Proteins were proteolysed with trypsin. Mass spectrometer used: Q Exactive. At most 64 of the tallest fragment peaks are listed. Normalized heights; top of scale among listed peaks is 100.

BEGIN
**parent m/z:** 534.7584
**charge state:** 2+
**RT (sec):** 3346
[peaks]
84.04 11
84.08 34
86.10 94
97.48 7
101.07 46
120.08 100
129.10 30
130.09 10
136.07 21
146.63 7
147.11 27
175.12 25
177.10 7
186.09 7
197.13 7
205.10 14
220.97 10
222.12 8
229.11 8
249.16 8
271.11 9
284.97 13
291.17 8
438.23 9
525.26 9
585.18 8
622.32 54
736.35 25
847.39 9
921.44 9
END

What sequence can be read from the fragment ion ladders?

Precursor (2+) at m/z 534.7584: neutral mass 1067.502 Da.

Beginning at water plus a proton (19.018), read the y ions from the C-terminus:
y1 147.11: +128.09 = K
y3 291.17: +144.06 = a gap, perhaps G + S
y4 438.23: +147.06 = F
y5 525.26: +87.03 = S
y6 622.32: +97.06 = P
y7 736.35: +114.03 = N
y9 921.44: +185.09 = a gap, perhaps A + N, or G + Q
End of the y ladder to MH+: 147.07 = F

What the steps support is F[185.09]NPSF[144.06]K; they leave the rest open.

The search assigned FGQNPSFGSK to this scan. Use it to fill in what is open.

185.09 Da is GQ, whose residues add up to 185.080.
144.06 Da is GS, whose residues add up to 144.053.
Calculated mass 1067.504 Da; observed 1067.502 Da.

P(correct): 99%
Matched peaks:
  120.08 immonium F
  622.32 y6
  101.07 immonium Q
  84.08 immonium K-NH3
  129.10 y1-H2O
  147.11 y1
  736.35 y7
  205.10 b2
  84.04 immonium Q-NH3
  130.09 y1-NH3
  847.39 y8-NH3
  525.26 y5
  921.44 y9
  438.23 y4
  291.17 y3
  177.10 a2
  186.09 internal GQ